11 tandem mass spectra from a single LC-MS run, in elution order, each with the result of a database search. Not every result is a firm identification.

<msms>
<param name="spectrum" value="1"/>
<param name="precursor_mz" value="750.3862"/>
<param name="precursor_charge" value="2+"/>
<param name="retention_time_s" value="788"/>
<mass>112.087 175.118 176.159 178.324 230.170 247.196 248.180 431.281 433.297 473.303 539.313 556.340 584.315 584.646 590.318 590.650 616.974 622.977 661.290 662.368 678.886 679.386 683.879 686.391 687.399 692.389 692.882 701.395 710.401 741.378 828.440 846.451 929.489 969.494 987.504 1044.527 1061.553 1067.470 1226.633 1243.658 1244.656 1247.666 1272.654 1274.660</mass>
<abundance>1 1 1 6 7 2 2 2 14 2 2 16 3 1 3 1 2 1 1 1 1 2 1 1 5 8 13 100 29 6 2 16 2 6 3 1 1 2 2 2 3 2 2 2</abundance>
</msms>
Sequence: [+229.1629]-SRT[+79.9663]PSNDGK[+229.1629] [95%]
Modified residues: a TMT 6/10/11-plex tag on the N-terminus, phosphorylation on T3 and a TMT 6/10/11-plex tag on K9 | Calculated monoisotopic mass: 1498.7547 Da | Error: +2.1 ppm
Fragment matches:
- 112.087: imm(R-NH3)
- 230.170: intact tag
- 433.297: y2
- 473.303: b2
- 556.340: b3-H3PO4
- 662.368: y4
- 701.395: parent-H3PO4++
- 741.378: parent-H2O++
- 828.440: y6-H2O
- 846.451: y6
- 929.489: y7-H3PO4
- 969.494: b7-H3PO4
- 1067.470: b7

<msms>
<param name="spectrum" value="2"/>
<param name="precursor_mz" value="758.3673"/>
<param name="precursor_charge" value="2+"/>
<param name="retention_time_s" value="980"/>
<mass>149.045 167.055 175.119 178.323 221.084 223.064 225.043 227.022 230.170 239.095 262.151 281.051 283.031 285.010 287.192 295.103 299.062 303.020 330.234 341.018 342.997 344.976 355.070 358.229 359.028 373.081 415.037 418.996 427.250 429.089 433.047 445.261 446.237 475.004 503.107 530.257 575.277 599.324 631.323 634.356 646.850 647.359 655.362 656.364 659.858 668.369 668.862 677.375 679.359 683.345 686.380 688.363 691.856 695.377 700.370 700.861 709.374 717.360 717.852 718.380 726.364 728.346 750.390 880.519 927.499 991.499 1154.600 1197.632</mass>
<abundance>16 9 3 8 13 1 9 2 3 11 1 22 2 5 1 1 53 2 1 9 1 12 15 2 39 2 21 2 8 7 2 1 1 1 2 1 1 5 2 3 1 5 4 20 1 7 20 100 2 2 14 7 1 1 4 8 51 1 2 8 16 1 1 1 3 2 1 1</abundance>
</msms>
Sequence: [+229.1629]-GAS[+79.9663]PVREM[+15.9949]TSR [75%]; or [+229.1629]-GASPVREM[+15.9949]T[+79.9663]SR [15%]
Too few site-determining ions to place the modification firmly.
Fragment matches for the first candidate:
- 175.119: y1
- 230.170: intact tag
- 262.151: y2
- 287.192: b1
- 330.234: a2
- 358.229: b2
- 427.250: b3-H3PO4
- 446.237: y4-CH4SO
- 575.277: y5-CH4SO
- 709.374: parent-H3PO4++
- 726.364: parent-CH4SO++
- 927.499: y8-CH4SO
- 991.499: y8

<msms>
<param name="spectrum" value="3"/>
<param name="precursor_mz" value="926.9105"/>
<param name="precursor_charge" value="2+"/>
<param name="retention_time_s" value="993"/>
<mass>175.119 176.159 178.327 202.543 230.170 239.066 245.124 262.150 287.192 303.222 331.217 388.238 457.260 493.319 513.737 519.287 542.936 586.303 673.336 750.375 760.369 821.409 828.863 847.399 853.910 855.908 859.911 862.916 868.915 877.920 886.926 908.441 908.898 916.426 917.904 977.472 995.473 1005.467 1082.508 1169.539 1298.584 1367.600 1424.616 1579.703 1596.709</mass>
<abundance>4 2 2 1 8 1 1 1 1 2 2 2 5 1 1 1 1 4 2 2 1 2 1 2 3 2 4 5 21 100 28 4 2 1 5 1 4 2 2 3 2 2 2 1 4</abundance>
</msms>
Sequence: [+229.1629]-TGS[+79.9663]ESSSSAGSSGSLSR [99%]
Modified residues: a TMT 6/10/11-plex tag on the N-terminus and phosphorylation on S3 | Calculated monoisotopic mass: 1851.8050 Da | Error: +0.8 ppm
Fragment matches:
- 175.119: y1
- 230.170: intact tag
- 245.124: y2-NH3
- 262.150: y2
- 303.222: a1
- 331.217: b1
- 388.238: b2
- 457.260: b3-H3PO4
- 519.287: y5
- 586.303: b4-H3PO4
- 673.336: b5-H3PO4
- 750.375: y8
- 760.369: b6-H3PO4
- 821.409: y9
- 847.399: b7-H3PO4
- 877.920: parent-H3PO4++
- 908.441: y10
- 917.904: parent-H2O++
- 995.473: y11
- 1005.467: b9-H3PO4
- 1082.508: y12
- 1169.539: y13
- 1298.584: y14
- 1367.600: y15-H3PO4
- 1424.616: y16-H3PO4

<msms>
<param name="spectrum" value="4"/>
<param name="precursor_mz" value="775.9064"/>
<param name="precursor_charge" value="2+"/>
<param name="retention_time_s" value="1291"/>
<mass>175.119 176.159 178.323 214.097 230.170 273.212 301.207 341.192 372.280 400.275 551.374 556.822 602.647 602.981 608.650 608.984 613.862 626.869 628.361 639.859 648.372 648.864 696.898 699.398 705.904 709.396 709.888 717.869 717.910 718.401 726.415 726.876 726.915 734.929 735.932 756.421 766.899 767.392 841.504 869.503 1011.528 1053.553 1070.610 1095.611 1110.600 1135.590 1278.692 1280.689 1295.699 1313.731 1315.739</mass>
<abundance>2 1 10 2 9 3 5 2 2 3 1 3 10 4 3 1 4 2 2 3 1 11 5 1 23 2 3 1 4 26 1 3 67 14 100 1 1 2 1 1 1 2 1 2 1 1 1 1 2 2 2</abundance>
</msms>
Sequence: [+229.1629]-AVNNAGISRPS[+79.9663]R [98%]
Modified residues: a TMT 6/10/11-plex tag on the N-terminus and phosphorylation on S11 | Calculated monoisotopic mass: 1549.7929 Da | Error: +3.4 ppm
Fragment matches:
- 175.119: y1
- 230.170: intact tag
- 273.212: a1
- 301.207: b1
- 341.192: y3-H3PO4
- 372.280: a2
- 400.275: b2
- 556.822: b9++
- 628.361: b4
- 639.859: b11-H3PO4++
- 699.398: b5
- 726.915: parent-H3PO4++
- 756.421: b6
- 766.899: parent-H2O++
- 767.392: parent-NH3++
- 841.504: a7
- 869.503: b7
- 1053.553: y10-H3PO4
- 1095.611: b9-NH3

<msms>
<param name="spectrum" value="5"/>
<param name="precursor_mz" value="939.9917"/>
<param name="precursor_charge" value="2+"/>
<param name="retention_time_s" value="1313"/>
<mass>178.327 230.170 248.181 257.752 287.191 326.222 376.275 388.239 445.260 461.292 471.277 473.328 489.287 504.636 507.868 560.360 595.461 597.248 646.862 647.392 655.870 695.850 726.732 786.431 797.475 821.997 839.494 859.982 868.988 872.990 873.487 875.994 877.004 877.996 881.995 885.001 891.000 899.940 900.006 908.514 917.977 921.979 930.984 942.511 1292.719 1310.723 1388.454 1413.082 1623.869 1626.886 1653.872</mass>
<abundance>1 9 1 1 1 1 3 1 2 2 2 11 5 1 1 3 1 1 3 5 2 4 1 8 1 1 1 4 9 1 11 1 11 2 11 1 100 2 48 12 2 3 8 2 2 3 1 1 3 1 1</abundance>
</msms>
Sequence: [+229.1629]-GTTPPRS[+79.9663]PESSPK[+229.1629] [99%]
Modified residues: a TMT 6/10/11-plex tag on the N-terminus, phosphorylation on S7 and a TMT 6/10/11-plex tag on K13 | Calculated monoisotopic mass: 1877.9654 Da | Error: +1.8 ppm
Fragment matches:
- 230.170: intact tag
- 287.191: b1
- 376.275: y1
- 388.239: b2
- 461.292: a3
- 471.277: b3-H2O
- 473.328: y2
- 489.287: b3
- 560.360: y3
- 646.862: y10-H3PO4++
- 647.392: y4
- 695.850: y10++
- 839.494: b6
- 873.487: y6
- 891.000: parent-H3PO4++
- 908.514: b7-H3PO4
- 930.984: parent-H2O++
- 942.511: y7-H3PO4
- 1292.719: y10-H3PO4

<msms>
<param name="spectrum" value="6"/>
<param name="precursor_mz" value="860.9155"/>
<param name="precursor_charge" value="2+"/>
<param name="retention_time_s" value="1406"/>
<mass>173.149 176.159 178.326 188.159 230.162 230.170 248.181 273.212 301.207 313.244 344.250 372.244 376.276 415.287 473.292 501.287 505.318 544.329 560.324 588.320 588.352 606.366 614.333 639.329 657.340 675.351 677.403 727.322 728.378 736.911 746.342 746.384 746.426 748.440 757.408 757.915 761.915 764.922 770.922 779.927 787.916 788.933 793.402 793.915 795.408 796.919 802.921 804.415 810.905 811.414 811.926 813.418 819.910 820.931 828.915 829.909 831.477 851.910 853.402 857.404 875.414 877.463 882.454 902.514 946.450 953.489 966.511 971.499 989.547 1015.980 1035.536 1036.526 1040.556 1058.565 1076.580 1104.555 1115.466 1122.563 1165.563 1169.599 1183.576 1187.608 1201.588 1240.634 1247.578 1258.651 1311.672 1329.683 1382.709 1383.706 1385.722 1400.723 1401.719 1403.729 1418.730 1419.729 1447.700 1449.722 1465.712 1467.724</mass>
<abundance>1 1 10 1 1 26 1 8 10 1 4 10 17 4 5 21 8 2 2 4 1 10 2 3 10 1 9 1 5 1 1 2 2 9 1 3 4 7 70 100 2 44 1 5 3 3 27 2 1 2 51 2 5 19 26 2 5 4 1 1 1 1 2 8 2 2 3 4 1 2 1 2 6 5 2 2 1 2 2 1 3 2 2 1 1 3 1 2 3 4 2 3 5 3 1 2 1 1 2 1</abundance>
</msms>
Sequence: [+229.1629]-AAESS[+79.9663]AM[+15.9949]AATEK[+229.1629] [98%]
Modified residues: a TMT 6/10/11-plex tag on the N-terminus, phosphorylation on S5, oxidation on M7 and a TMT 6/10/11-plex tag on K12 | Calculated monoisotopic mass: 1719.8156 Da | Error: +0.5 ppm
Fragment matches:
- 230.170: intact tag
- 273.212: a1
- 301.207: b1
- 344.250: a2
- 372.244: b2
- 376.276: y1
- 473.292: a3
- 501.287: b3
- 505.318: y2
- 560.324: a4
- 588.320: b4
- 588.352: y3-H2O
- 606.366: y3
- 657.340: b5-H3PO4
- 677.403: y4
- 728.378: b6-H3PO4
- 748.440: y5
- 811.926: parent-H3PO4++
- 828.915: parent-CH4SO++
- 831.477: y6-CH4SO
- 851.910: parent-H2O++
- 875.414: b7-H3PO4
- 877.463: y6-H2O
- 902.514: y7-CH4SO
- 946.450: b8-H3PO4
- 966.511: y7
- 1035.536: y8-H3PO4
- 1115.466: b9
- 1122.563: y9-H3PO4
- 1247.578: b11-H3PO4

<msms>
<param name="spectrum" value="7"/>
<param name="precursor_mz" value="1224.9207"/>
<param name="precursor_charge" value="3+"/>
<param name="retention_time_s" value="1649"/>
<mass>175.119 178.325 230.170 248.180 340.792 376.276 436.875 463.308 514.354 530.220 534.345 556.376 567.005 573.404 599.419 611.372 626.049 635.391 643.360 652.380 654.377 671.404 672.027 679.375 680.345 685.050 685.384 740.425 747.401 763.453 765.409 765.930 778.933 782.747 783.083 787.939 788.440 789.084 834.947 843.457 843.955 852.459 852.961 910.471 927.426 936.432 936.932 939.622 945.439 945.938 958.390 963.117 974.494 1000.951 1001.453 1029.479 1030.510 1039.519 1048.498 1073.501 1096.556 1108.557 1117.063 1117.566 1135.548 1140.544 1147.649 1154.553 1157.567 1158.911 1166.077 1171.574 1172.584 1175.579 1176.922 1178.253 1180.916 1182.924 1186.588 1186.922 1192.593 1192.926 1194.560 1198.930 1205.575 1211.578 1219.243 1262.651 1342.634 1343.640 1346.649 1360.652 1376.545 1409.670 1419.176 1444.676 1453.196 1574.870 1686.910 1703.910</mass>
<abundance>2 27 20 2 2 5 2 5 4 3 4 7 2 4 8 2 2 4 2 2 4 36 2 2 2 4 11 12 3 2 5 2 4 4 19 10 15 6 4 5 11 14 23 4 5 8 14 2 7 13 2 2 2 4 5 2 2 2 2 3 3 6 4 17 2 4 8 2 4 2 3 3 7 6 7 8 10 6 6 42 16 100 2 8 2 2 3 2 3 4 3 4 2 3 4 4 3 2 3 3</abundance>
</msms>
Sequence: [+229.1629]-GLRDS[+79.9663]PSSSEDREEDEPSSRPVTSQTASK[+229.1629] [70%]; or [+229.1629]-GLRDSPS[+79.9663]SSEDREEDEPSSRPVTSQTASK[+229.1629] [15%]; or [+229.1629]-GLRDSPSS[+79.9663]SEDREEDEPSSRPVTSQTASK[+229.1629] [10%]; or [+229.1629]-GLRDSPSSS[+79.9663]EDREEDEPSSRPVTSQTASK[+229.1629] [5%]
Too few site-determining ions to place the modification firmly.
Fragment matches for the first candidate:
- 230.170: intact tag
- 376.276: y1
- 463.308: y2
- 530.220: int(EDRE)
- 534.345: y3
- 556.376: b3
- 635.391: y4
- 652.380: y10++
- 654.377: b4-NH3
- 671.404: b4
- 740.425: b5-H3PO4
- 763.453: y5
- 778.933: y13-H2O++
- 787.939: y13++
- 788.440: y13++ iso1
- 843.457: y14-H2O++
- 852.459: y14++
- 852.961: y14++ iso1
- 936.432: b15-H3PO4++
- 936.932: b15-H3PO4++ iso1
- 974.494: y16++
- 1000.951: b16-H3PO4++
- 1001.453: b16-H3PO4++ iso1
- 1030.510: y17-NH3++
- 1108.557: y18-NH3++
- 1117.063: y18++
- 1147.649: y9
- 1166.077: y19-NH3++
- 1219.243: parent-NH3+++
- 1342.634: b11-H3PO4
- 1343.640: b11-H3PO4 iso1
- 1360.652: y23-H2O++
- 1409.670: y24-NH3++
- 1574.870: y13
- 1703.910: y14

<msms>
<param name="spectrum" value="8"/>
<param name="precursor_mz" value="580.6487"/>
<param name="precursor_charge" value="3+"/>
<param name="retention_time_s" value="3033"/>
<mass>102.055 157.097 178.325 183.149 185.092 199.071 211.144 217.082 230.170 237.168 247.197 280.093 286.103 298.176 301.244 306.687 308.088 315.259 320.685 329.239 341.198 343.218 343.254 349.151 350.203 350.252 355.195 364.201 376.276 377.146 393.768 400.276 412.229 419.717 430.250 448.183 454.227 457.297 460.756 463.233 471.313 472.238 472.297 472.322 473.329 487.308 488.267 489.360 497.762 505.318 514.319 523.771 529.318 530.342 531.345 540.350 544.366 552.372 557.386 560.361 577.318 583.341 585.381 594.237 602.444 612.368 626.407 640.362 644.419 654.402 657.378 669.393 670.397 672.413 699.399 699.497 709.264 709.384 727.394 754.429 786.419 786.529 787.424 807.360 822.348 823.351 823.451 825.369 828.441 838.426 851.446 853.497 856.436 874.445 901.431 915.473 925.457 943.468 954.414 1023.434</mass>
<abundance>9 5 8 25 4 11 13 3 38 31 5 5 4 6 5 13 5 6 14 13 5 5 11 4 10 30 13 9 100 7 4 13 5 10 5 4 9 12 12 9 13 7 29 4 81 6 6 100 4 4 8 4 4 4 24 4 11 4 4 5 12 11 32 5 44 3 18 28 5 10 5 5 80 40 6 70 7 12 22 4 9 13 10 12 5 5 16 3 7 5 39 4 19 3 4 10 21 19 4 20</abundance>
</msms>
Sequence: [+229.1629]-VAGGS[+79.9663]GSESPLLK[+229.1629] [99%]
Modified residues: a TMT 6/10/11-plex tag on the N-terminus, phosphorylation on S5 and a TMT 6/10/11-plex tag on K13 | Calculated monoisotopic mass: 1738.9272 Da | Error: -1.7 ppm
Fragment matches:
- 102.055: imm(E)
- 230.170: intact tag
- 298.176: int(SPL)
- 301.244: a1
- 329.239: b1
- 350.252: y4++
- 376.276: y1
- 393.768: y5++
- 400.276: b2
- 457.297: b3
- 489.360: y2
- 514.319: b4
- 583.341: b5-H3PO4
- 602.444: y3
- 640.362: b6-H3PO4
- 699.497: y4
- 727.394: b7-H3PO4
- 786.529: y5
- 807.360: b7-H2O
- 825.369: b7
- 856.436: b8-H3PO4
- 943.468: b9-H3PO4
- 954.414: b8
- 1023.434: b9-H2O

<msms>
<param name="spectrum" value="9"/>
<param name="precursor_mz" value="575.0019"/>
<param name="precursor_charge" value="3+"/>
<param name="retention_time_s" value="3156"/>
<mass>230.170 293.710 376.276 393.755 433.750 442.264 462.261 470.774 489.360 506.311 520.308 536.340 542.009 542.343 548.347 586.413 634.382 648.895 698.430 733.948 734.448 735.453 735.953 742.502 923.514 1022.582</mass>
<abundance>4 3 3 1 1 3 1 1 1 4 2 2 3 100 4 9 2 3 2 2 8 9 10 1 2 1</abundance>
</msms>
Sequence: [+229.1629]-VTLS[+79.9663]RDGVPLK[+229.1629] [65%]; or [+229.1629]-VT[+79.9663]LSRDGVPLK[+229.1629] [30%]
Too few site-determining ions to place the modification firmly.
Fragment matches for the first candidate:
- 230.170: intact tag
- 293.710: y3++
- 376.276: y1
- 442.264: b6-H3PO4++
- 470.774: b7-H3PO4++
- 489.360: y2
- 520.308: b8-H3PO4++
- 542.343: parent-H3PO4+++
- 586.413: y3
- 648.895: y10-H3PO4++
- 742.502: y5

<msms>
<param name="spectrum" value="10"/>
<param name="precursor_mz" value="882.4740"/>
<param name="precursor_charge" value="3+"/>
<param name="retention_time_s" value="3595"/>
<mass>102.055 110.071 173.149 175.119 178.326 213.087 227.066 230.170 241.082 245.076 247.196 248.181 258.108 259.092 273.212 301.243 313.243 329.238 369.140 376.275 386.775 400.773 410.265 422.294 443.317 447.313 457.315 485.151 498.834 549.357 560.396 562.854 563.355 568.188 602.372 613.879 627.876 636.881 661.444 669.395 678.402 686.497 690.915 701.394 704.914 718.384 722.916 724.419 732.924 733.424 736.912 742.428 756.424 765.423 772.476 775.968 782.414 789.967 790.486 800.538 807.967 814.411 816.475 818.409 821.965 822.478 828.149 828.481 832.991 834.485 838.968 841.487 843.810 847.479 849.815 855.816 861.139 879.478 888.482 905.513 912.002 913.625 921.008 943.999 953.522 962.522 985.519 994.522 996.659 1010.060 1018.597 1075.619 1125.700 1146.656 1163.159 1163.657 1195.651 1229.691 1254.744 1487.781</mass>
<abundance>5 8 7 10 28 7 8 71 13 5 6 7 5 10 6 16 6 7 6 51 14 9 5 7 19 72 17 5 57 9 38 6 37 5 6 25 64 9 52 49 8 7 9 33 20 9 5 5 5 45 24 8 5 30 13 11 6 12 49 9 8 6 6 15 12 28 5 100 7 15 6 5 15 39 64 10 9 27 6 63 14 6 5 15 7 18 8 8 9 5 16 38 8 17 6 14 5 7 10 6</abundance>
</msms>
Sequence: [+229.1629]-VK[+229.1629]NLT[+79.9663]EEM[+15.9949]AGLDETIAK[+229.1629] [99%]
Modified residues: a TMT 6/10/11-plex tag on the N-terminus, a TMT 6/10/11-plex tag on K2, phosphorylation on T5, oxidation on M8 and a TMT 6/10/11-plex tag on K17 | Calculated monoisotopic mass: 2644.4003 Da | Error: -0.1 ppm
Fragment matches:
- 102.055: imm(E)
- 227.066: int(DE-H2O)
- 230.170: intact tag
- 241.082: int(EE-H2O)
- 245.076: int(DE)
- 259.092: int(EE)
- 301.243: a1
- 329.238: b1
- 376.275: y1
- 400.773: b3++
- 447.313: y2
- 457.315: b4++
- 498.834: b5-H3PO4++
- 560.396: y3
- 563.355: b6-H3PO4++
- 627.876: b7-H3PO4++
- 661.444: y4
- 686.497: b2
- 701.394: b8-H3PO4++
- 736.912: b9-H3PO4++
- 765.423: b10-H3PO4++
- 772.476: y5-H2O
- 790.486: y5
- 800.538: b3
- 814.411: b10++
- 821.965: b11-H3PO4++
- 849.815: parent-H3PO4+++
- 861.139: parent-CH4SO+++
- 879.478: b12-H3PO4++
- 888.482: y6-NH3
- 905.513: y6
- 913.625: b4
- 943.999: b13-H3PO4++
- 994.522: b14-H3PO4++
- 996.659: b5-H3PO4
- 1018.597: y7
- 1075.619: y8
- 1125.700: b6-H3PO4
- 1146.656: y9
- 1229.691: y10-CH4SO
- 1254.744: b7-H3PO4
- 1487.781: y12-CH4SO

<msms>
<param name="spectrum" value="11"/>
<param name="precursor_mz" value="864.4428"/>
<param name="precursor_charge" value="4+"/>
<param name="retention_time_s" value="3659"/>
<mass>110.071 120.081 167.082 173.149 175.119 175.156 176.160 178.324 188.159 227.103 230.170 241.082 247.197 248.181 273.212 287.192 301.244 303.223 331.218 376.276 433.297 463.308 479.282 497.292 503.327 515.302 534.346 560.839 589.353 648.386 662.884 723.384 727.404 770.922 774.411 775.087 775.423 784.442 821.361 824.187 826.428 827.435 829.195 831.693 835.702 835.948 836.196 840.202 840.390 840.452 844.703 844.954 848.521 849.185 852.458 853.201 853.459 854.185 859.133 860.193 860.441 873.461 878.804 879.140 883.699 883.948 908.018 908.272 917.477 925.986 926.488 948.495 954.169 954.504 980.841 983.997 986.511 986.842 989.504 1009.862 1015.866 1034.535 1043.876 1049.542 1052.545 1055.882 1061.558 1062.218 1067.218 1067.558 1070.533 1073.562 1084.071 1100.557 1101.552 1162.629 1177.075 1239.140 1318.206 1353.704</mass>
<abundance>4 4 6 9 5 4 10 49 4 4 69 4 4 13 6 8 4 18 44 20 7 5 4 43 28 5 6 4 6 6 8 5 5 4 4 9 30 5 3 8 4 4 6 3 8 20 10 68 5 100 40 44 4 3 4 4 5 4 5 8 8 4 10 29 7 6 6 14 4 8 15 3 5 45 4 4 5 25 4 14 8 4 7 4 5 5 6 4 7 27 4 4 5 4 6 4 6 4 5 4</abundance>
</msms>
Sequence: [+229.1629]-TPS[+79.9663]PEPVDK[+229.1629]DFYSEFGDK[+229.1629]NTGK[+229.1629] [98%]
Modified residues: a TMT 6/10/11-plex tag on the N-terminus, phosphorylation on S3, a TMT 6/10/11-plex tag on K9, a TMT 6/10/11-plex tag on K18 and a TMT 6/10/11-plex tag on K22 | Calculated monoisotopic mass: 3453.7517 Da | Error: -2.8 ppm
Fragment matches:
- 120.081: imm(F)
- 230.170: intact tag
- 303.223: a1
- 331.218: b1
- 376.276: y1
- 433.297: y2
- 497.292: b3-H3PO4
- 503.327: y5++
- 534.346: y3
- 560.839: y6++
- 589.353: y7++
- 648.386: y4
- 662.884: y8++
- 723.384: b5-H3PO4
- 727.404: y9++
- 770.922: y10++
- 775.087: y14+++
- 784.442: int(PVDK[+229.1629]D)
- 821.361: b5
- 852.458: y11++
- 860.193: parent-NH3++++
- 860.441: parent-NH3++++ iso1
- 878.804: y17+++
- 879.140: y17+++ iso1
- 917.477: y12-NH3++
- 925.986: y12++
- 926.488: y12++ iso1
- 954.169: y19+++
- 1034.535: b8-H3PO4

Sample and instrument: Sampled organism(s): Mus musculus. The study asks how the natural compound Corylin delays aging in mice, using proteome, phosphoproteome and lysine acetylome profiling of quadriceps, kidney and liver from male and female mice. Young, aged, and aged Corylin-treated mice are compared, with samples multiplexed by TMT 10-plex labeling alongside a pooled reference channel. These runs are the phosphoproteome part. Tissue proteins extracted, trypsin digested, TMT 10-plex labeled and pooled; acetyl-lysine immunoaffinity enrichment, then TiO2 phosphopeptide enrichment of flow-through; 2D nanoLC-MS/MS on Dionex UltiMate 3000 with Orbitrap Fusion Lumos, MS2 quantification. Conditions of this sample: strain: C57BL/6J; material: quadriceps muscle; extract: TiO2 phosphopeptide enrichment (acetyl-lysine flow-through); sex: male; mixed groups: young, aged, aged + Corylin, pooled reference. The proteins underwent trypsin digestion. Instrument of acquisition: Orbitrap Fusion Lumos.